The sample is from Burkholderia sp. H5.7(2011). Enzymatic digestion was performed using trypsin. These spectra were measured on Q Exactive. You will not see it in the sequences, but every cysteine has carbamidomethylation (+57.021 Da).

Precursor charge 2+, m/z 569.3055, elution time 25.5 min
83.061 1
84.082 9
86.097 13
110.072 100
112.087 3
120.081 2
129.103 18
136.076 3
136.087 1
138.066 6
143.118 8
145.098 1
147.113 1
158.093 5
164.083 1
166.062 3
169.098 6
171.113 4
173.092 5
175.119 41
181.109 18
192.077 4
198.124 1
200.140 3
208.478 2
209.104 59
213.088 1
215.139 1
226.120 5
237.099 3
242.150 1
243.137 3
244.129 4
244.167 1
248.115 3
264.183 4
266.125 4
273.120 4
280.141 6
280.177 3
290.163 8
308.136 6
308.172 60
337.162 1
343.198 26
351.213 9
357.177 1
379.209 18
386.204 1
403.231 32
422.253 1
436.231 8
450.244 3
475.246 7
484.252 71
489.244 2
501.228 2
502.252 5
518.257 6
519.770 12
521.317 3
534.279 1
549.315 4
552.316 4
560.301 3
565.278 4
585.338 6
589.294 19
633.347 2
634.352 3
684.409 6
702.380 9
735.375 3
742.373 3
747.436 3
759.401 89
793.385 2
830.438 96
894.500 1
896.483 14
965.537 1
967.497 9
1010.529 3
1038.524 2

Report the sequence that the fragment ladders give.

Precursor m/z 569.3055, charge 2+, neutral mass 1136.596 Da.

Take water plus a proton (19.018) as the start and read the y series from the C-terminus:
y1 175.119: +156.101 = R
y3 403.231: +228.112 = a gap (could be D + L/I, or E + V, or M + P, in either order)
y4 518.257: +115.026 = D
y5 589.294: +71.037 = A
y6 702.380: +113.086 = L/I
y7 759.401: +57.021 = G
y8 830.438: +71.037 = A
y9 967.497: +137.059 = H
y10 1038.524: +71.027 = A
Gap from the last y ion to MH+: 99.08 = V

b series, N-terminal residue first, counted from a proton (1.007):
b2 171.113: +170.106 = a gap (could be A + V, or G + L/I, in either order)
b3 308.172: +137.059 = H
b4 379.209: +71.037 = A
b5 436.231: +57.022 = G
b6 549.315: +113.084 = L/I
b ion 735.375: +186.060 = a gap (could be W, or A + D, or E + G, in either order)
Subtracting water and the last b ion from MH+: 384.22 = a gap of unknown composition

Result: VAHAGLAD<228.112>R, incomplete where a mass is shown. Each L may be isoleucine.

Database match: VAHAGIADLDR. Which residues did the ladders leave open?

LD accounts for the 228.112 gap (calc. 228.111).
The whole peptide comes to 1136.594 Da, against 1136.596 measured.

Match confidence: secure
Peaks accounted for:
86.097 immonium L/I
110.072 immonium H
112.087 immonium R-NH3
143.118 a2
158.093 y1-NH3
171.113 b2
175.119 y1
181.109 int. AH-CO
209.104 int. AH
242.150 int. AGI
266.125 int. HAG
273.120 y2-NH3
280.141 int. AHA
280.177 a3
290.163 b3-H2O
308.172 b3
337.162 int. AHAG
351.213 a4
357.177 int. GIAD
379.209 b4
386.204 y3-NH3
403.231 y3
436.231 b5
475.246 y9-H2O++
484.252 y9++
501.228 y4-NH3
518.257 y4
519.770 y10++
521.317 a6
549.315 b6
560.301 p-H2O++
589.294 y5
702.380 y6
735.375 b8
742.373 y7-NH3
759.401 y7
830.438 y8
967.497 y9
1038.524 y10